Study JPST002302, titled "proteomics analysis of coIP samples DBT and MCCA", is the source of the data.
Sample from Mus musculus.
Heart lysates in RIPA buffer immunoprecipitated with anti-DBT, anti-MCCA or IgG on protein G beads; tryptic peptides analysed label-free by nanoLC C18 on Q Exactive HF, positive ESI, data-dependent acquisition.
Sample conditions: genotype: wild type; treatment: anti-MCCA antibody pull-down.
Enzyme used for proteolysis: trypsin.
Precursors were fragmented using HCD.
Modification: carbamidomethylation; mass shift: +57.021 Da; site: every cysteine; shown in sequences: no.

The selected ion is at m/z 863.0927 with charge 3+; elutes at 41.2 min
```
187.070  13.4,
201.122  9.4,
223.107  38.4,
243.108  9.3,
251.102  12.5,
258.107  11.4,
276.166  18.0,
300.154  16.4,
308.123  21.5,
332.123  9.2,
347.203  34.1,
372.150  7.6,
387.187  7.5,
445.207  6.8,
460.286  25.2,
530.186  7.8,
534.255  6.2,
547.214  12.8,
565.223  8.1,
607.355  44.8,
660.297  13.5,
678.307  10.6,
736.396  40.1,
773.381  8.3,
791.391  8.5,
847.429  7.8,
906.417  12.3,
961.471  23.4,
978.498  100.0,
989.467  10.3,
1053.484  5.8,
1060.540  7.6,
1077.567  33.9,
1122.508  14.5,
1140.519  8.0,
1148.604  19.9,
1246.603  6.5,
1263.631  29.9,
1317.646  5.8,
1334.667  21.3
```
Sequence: SYGAGELLDFSLADAVNQEFLATR - 0.99
Mods: none; Chemical formula: C115H175N29O39; Explained intensity: 94%; Bond coverage: 18 of 23; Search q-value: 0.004; Source protein: Desmin (Des, P31001); Protein positions: 81-104; Peptide ends: one end was not made by the enzyme; Residues whose order the peaks leave open: S1-Y2, A4-E6, N17-Q18, T23-R24
Ion assignments: 187.070 internal-GE, 201.122 internal-SL, 223.107 a2, 243.108 internal-NQ, 251.102 b2, 258.107 internal-QE, 276.166 y2, 300.154 internal-GEL, 308.123 b3, 347.203 y3, 372.150 internal-NQE, 387.187 internal-SLAD, 460.286 y4, 547.214 b6-H2O, 565.223 b6, 607.355 y5, 660.297 b7-H2O, 678.307 b7, 736.396 y6, 773.381 b8-H2O, 791.391 b8, 847.429 y7-NH3, 906.417 b9, 961.471 y8-NH3, 978.498 y8, 1053.484 b10, 1060.540 y9-NH3, 1077.567 y9, 1122.508 b11-H2O, 1140.519 b11, 1148.604 y10, 1246.603 y11-NH3, 1263.631 y11, 1317.646 y12-NH3, 1334.667 y12